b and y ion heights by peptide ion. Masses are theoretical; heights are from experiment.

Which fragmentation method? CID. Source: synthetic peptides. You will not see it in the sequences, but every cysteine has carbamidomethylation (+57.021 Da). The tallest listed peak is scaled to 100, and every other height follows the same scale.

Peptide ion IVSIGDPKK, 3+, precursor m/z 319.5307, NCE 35
186.6339 : 25% y3²⁺
213.1598 : 16% b2
372.2605 : 2% y3
372.7162 : 100% y7²⁺
413.2758 : 2% b4
422.2504 : 14% y8²⁺
544.3090 : 7% y5
585.3243 : 5% b6

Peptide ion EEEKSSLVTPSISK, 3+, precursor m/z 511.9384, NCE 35
266.1605 : 20% y5²⁺
316.6843 : 36% y6²⁺
366.2185 : 22% y7²⁺
402.1927 : 4% b7²⁺
422.7606 : 9% y8²⁺
434.2609 : 4% y4
451.7269 : 13% b8²⁺
466.2766 : 2% y9²⁺
502.2508 : 31% b9²⁺
531.3137 : 91% y5
573.8401 : 4% y11²⁺
632.3614 : 100% y6
638.3614 : 7% y12²⁺
694.3512 : 4% b13²⁺
731.4298 : 29% y7
803.3781 : 4% b7
902.4465 : 2% b8

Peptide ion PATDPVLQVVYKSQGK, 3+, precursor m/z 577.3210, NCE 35
169.0972 : 2% b2
270.1448 : 3% b3
355.6952 : 4% y6²⁺
385.1718 : 19% b4
405.2294 : 5% y7²⁺
419.2249 : 8% y4
454.7636 : 2% y8²⁺
482.2245 : 2% b5
518.7929 : 3% y9²⁺
547.3198 : 7% y5
581.2930 : 4% b6
673.3956 : 100% y12²⁺
694.3770 : 5% b7
710.3832 : 17% y6
730.9090 : 20% y13²⁺
763.9143 : 1% b14²⁺
781.4329 : 92% y14²⁺
792.4250 : 4% b15²⁺
809.4516 : 17% y7
816.9514 : 31% y15²⁺
822.4356 : 8% b8
908.5200 : 7% y8
921.5040 : 5% b9
1020.5724 : 2% b10
1036.5786 : 3% y9

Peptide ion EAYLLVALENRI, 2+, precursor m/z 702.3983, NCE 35
364.1503 : 2% b3
402.2459 : 7% y3
477.2344 : 2% b4
531.2885 : 15% y4
590.3184 : 7% b5
602.3585 : 1% y10²⁺
636.8510 : 100% b11²⁺
637.8770 : 2% y11²⁺
644.3726 : 13% y5
689.3868 : 11% b6
715.4097 : 17% y6
760.4240 : 11% b7
814.4781 : 12% y7
873.5081 : 12% b8
927.5622 : 5% y8
1002.5506 : 8% b9
1040.6462 : 2% y9
1116.5935 : 1% b10
1272.6947 : 2% b11

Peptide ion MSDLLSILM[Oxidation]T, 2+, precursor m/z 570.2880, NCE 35
267.1009 : 5% y2
380.1850 : 38% y3
447.1908 : 7% b4
493.2690 : 21% y4
560.2748 : 100% b5
580.3011 : 29% y5
647.3069 : 10% b6
693.3851 : 2% y6
760.3909 : 19% b7
873.4750 : 5% b8
1020.5104 : 7% b9

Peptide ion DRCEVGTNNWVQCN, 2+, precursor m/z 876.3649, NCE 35
272.1353 : 5% b2
293.0914 : 17% y2
421.1500 : 27% y3
432.1660 : 2% b3
520.2184 : 17% y4
561.2086 : 23% b4
616.7593 : 2% b10²⁺
660.2770 : 70% b5
666.2935 : 3% b11²⁺
706.2977 : 15% y5
717.2985 : 12% b6
730.3228 : 9% b12²⁺
810.3381 : 48% b13²⁺
818.3461 : 44% b7
820.3406 : 18% y6
932.3890 : 20% b8
934.3836 : 12% y7
1035.4313 : 7% y8
1046.4320 : 20% b9
1092.4528 : 58% y9
1191.5211 : 17% y10
1232.5114 : 44% b10
1320.5637 : 2% y11
1331.5797 : 100% b11
1459.6383 : 39% b12
1480.5944 : 5% y12

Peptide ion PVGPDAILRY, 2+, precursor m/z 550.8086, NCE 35
182.0812 : 6% y1
197.1284 : 14% b2
254.1499 : 9% b3
338.1823 : 7% y2
424.2372 : 6% y7²⁺
451.2664 : 14% y3
452.7480 : 13% y8²⁺
460.2716 : 28% b9²⁺
466.2296 : 16% b5
502.2822 : 6% y9²⁺
537.2667 : 6% b6
564.3504 : 10% y4
635.3875 : 20% y5
650.3508 : 4% b7
750.4145 : 3% y6
763.4349 : 3% b8
847.4672 : 16% y7
904.4887 : 100% y8
919.5359 : 6% b9
1003.5571 : 7% y9

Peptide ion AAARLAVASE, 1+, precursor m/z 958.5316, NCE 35
306.1296 : 2% y3
370.2197 : 41% b4
405.1980 : 2% y4
476.2351 : 2% y5
483.3038 : 16% b5
554.3409 : 24% b6
589.3192 : 5% y6
653.4093 : 40% b7
724.4464 : 55% b8
745.4203 : 19% y7
811.4785 : 100% b9
816.4574 : 27% y8
887.4945 : 8% y9

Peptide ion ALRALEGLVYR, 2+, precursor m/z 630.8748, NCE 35
185.1284 : 2% b2
263.1790 : 2% b5²⁺
304.1818 : 1% y5²⁺
338.1823 : 8% y2
341.2296 : 16% b3
412.2667 : 5% b4
437.2507 : 9% y3
525.3508 : 10% b5
538.8142 : 14% y9²⁺
543.8190 : 4% b10²⁺
550.3348 : 4% y4
595.3562 : 6% y10²⁺
607.3562 : 100% y5
654.3933 : 52% b6
711.4148 : 9% b7
736.3988 : 31% y6
824.4988 : 31% b8
849.4828 : 29% y7
920.5200 : 62% y8
923.5673 : 48% b9
1086.6306 : 25% b10

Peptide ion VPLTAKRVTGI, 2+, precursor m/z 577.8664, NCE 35
197.1284 : 2% b2
290.1711 : 1% y3
310.2125 : 2% b3
383.7503 : 3% b7²⁺
389.2395 : 1% y4
411.2602 : 2% b4
423.2638 : 6% y8²⁺
433.2845 : 1% b8²⁺
479.8058 : 14% y9²⁺
482.2973 : 5% b5
483.8084 : 7% b9²⁺
512.3191 : 13% b10²⁺
528.3322 : 100% y10²⁺
545.3406 : 8% y5
610.3923 : 2% b6
673.4355 : 11% y6
744.4727 : 12% y7
766.4934 : 2% b7
845.5203 : 20% y8
865.5618 : 3% b8
958.6044 : 13% y9
1055.6571 : 1% y10